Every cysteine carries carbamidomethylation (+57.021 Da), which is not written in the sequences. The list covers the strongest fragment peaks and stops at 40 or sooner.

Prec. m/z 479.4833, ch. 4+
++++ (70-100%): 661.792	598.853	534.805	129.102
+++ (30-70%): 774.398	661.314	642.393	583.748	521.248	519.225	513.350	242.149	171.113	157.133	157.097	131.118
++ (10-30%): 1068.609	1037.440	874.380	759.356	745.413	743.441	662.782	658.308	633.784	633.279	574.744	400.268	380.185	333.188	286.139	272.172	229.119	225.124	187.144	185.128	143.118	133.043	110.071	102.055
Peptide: CDELERPLVAEHYQR (confidence 0.50); alternatively something else (confidence 0.50)
Explained peaks:
102.055 → imm(E)
110.071 → imm(H)
133.043 → a1
Likely co-fragmented peptide: IGVEYDTHGMTGR/3 at m/z 479.23, with b2 171.113, y3 333.188, y5 521.248, y6 658.308, y7 759.356, y8 874.380, y9 1037.440

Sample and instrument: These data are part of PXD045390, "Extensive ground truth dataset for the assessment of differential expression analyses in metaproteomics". The peptides result from digestion with trypsin. Peptides were fragmented with HCD and the spectra were recorded on Orbitrap Exploris 480.